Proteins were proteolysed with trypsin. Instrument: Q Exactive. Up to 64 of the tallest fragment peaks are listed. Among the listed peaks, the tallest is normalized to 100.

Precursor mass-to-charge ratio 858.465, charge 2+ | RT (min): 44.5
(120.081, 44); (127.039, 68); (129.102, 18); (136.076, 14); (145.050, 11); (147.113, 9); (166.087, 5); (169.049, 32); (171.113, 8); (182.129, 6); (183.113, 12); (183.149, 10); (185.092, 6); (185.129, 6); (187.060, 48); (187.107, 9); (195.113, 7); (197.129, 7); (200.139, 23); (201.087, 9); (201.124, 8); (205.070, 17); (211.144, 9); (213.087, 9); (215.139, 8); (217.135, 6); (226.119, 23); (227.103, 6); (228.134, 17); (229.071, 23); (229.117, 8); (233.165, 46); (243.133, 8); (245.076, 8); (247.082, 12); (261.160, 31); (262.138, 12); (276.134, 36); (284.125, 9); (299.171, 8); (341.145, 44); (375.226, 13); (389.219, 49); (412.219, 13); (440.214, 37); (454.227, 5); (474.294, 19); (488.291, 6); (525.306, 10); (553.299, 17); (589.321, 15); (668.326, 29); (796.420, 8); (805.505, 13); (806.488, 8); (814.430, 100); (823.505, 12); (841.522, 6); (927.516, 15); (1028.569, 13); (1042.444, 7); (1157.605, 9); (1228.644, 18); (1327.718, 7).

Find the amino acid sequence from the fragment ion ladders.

A precursor at m/z 858.465 with charge 2+ means a neutral mass of 1714.915 Da.

Here is the y series, read from the C-terminus and starting from water plus a proton (19.018):
y1 147.113: +128.095 = K
y2 262.138: +115.025 = D
y3 375.226: +113.088 = L/I
y4 474.294: +99.068 = V
y5 589.321: +115.027 = D
y7 814.430: +225.109 = a gap (could be P + Q, in either order)
y8 927.516: +113.086 = L/I
y9 1028.569: +101.053 = T
y10 1157.605: +129.036 = E
y11 1228.644: +71.039 = A
y12 1327.718: +99.074 = V
Mass difference, last y ion to MH+: 388.20 = an open gap

For the b series, read from the N-terminus and start from a proton (1.007):
b2 261.160: +260.153 = a gap (could be F + L/I, in either order)
b3 389.219: +128.059 = Q
b4 488.291: +99.072 = V

Together the steps give <gap 260.153>QVAETL<gap 225.109>DVLDK, with each open stretch written as its mass. Leu and Ile weigh the same, so both are written L.

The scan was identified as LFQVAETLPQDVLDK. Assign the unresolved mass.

LF accounts for the 260.153 gap (calc. 260.152).
PQ accounts for the 225.109 gap (calc. 225.111).
Total: 1714.914 Da calculated, 1714.915 Da from the precursor.

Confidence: high
Labelled peaks:
814.43	y(7)+
389.22	b(3)+
233.17	a(2)+
341.15	internal PQD
120.08	imm. F
440.21	internal PQDV
261.16	b(2)+
668.33	internal PQDVLD
474.29	y(4)+
129.10	y(1)-H2O+
1228.64	y(11)+
553.30	internal PQDVL
927.52	y(8)+
589.32	y(5)+
375.23	y(3)+
1028.57	y(9)+
262.14	y(2)+
147.11	y(1)+
1157.61	y(10)+
299.17	internal QVA
796.42	y(7)-H2O+
1327.72	y(12)+
488.29	b(4)+
454.23	internal LPQD